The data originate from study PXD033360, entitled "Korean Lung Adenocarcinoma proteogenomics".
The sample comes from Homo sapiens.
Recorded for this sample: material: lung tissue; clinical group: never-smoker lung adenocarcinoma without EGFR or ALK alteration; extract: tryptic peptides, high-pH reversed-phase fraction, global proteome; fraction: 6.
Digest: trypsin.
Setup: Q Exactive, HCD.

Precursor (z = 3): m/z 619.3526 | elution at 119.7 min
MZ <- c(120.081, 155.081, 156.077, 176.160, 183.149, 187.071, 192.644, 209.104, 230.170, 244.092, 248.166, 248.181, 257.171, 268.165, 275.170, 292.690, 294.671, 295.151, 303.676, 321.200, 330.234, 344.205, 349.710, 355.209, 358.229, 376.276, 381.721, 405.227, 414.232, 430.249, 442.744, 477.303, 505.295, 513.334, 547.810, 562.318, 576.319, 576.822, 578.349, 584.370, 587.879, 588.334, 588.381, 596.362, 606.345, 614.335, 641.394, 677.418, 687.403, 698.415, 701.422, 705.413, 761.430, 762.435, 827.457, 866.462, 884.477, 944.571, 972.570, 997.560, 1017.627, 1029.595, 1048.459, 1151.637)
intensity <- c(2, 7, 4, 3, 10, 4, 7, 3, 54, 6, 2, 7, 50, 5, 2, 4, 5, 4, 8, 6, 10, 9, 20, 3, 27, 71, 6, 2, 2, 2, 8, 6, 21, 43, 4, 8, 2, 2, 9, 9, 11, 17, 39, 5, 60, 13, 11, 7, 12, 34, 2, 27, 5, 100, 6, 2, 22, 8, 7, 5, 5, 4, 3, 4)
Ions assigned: F immonium (120.081) | int GP (155.081) | int GE (187.071) | int AH (209.104) | tag ion (230.170) | int GEG (244.092) | y2++ (257.171) | int GPL (268.165) | y3++ (292.690) | y4++ (321.200) | a1 (330.234) | y5++ (349.710) | b1 (358.229) | y1 (376.276) | y6-H2O++ (405.227) | y6++ (414.232) | y7++ (442.744) | a2 (477.303) | b2 (505.295) | y2 (513.334) | y9++ (547.810) | y10++ (576.319) | y10++ 13C (576.822) | a3 (578.349) | y3 (584.370) | b3-H2O (588.334) | b3 (606.345) | y4 (641.394) | a4 (677.418) | b4-H2O (687.403) | y5 (698.415) | b4 (705.413) | b5 (762.435) | y6 (827.457) | y7-H2O (866.462) | y7 (884.477) | a7 (944.571) | b7 (972.570) | y8 (997.560) | b8 (1029.595) | y10 (1151.637)
Top candidate: [+229.1629]-QFTVGPLGEGGAHK[+229.1629], 0.99
Modified residues: a TMT 6/10/11-plex tag on the N-terminus and a TMT 6/10/11-plex tag on K14 | Formula: C78[13C]8H136N20[15N]2O23 | Precursor mass error: +0.1 ppm | Precursor neutral mass: 1855.036 Da | Specificity: one end was not made by the enzyme | Order not fixed by the main ion series: none